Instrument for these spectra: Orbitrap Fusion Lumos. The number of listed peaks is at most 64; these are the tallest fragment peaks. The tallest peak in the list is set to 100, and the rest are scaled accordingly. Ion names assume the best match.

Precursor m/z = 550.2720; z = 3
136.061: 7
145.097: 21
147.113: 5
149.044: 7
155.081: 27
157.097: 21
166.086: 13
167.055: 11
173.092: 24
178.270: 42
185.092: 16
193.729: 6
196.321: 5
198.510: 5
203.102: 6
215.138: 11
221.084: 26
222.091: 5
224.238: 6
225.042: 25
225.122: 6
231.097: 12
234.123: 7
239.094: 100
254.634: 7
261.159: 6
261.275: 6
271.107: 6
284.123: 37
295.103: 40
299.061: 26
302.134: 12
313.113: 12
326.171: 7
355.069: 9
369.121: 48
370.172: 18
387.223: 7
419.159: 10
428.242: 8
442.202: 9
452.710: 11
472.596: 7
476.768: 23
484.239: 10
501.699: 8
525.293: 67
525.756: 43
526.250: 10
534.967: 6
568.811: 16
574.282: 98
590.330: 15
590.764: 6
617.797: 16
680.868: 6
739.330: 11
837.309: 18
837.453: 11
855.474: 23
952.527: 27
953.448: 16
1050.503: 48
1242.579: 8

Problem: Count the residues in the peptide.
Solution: The peptide has 15 residues.

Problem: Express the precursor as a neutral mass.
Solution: Neutral mass = 3 × (m/z − 1.00728) = 1647.794 Da.

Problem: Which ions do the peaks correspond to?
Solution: 147.113 (y1+ +K) | 590.330 (y5+) | 953.448 (y8+ +PVS[Phospho]) | 1050.503 (y9+ +P) | 525.756 (y9++) | 574.282 (y10++ +P) | 617.797 (y11++ +S) | 173.092 (b2+ +AT) | 302.134 (b3+ +E) | 855.474 (y8-H3PO4+) | 428.242 (y8-H3PO4++) | 952.527 (y9-H3PO4+) | 476.768 (y9-H3PO4++) | 525.293 (y10-H3PO4++) | 568.811 (y11-H3PO4++) | 155.081 (b2-H2O+) | 284.123 (b3-H2O+) | 484.239 (b5-H2O+) | 145.097 (a2+) | 157.097 (internal SP-CO) | 185.092 (internal SP) | 203.102 (internal TE-CO) | 231.097 (internal TE) | 526.250 (y9++ isotope)

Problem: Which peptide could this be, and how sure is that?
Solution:
1) ATEISPPPVS[Phospho]PSKMK | 0.98